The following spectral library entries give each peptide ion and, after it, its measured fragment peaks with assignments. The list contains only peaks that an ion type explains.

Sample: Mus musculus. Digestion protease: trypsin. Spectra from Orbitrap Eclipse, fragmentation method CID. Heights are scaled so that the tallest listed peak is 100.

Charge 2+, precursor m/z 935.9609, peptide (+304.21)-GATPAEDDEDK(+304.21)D
362.235;7 [b1+] 433.272;15 [b2+] 534.320;38 [b3+] 566.346;51 [y2+] 681.374;11 [y3+] 702.410;8 [b5+]
792.406;7 [y4-H2O+] 810.416;33 [y4+] 831.453;18 [b6+] 869.442;53 [b11++] 925.443;35 [y5+] 926.955;25 [prec-H2O++]
946.479;17 [b7+] 1040.470;20 [y6+] 1061.506;38 [b8+] 1169.512;10 [y7+] 1190.549;12 [b9+] 1305.577;78 [b10+]
1319.590;6 [y9-H2O+] 1337.603;100 [y9+] 1438.649;21 [y10+] 1509.689;10 [y11+]
Posterior probability: 0.99